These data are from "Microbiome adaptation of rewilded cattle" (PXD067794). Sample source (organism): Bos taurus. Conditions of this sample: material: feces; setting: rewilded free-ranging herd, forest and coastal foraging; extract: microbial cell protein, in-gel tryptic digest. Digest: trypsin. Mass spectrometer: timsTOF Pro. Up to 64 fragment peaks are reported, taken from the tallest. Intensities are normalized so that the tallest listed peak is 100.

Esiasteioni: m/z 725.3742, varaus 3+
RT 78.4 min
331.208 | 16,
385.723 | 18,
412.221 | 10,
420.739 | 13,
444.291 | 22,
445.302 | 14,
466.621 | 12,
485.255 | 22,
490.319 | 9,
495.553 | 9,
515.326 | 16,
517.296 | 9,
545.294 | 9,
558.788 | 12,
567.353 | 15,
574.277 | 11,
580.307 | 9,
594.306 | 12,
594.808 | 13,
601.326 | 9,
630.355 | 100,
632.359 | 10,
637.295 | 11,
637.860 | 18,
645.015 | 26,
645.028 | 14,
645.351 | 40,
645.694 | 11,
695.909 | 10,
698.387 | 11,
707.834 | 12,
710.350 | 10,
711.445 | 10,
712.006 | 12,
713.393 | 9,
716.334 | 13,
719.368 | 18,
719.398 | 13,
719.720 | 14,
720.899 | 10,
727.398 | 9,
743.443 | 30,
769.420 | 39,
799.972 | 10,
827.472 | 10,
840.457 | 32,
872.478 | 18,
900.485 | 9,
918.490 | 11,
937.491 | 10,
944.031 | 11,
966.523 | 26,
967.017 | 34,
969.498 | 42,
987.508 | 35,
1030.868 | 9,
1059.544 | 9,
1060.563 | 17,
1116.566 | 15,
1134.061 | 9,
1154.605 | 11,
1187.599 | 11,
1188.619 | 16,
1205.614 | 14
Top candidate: VPVSAWKNSM(ox)AFRFGHPAR (0.60)
Ion assignments:
412.221	y7-NH3^2+
420.739	y7^2+
485.255	b9^2+
558.788	b10^2+
594.306	b11^2+
594.808	y10-NH3^2+
719.368	precursor-H2O^3+
719.720	precursor-NH3^3+
840.457	y7
969.498	b9
987.508	y8
1116.566	b10
1187.599	b11
1205.614	y10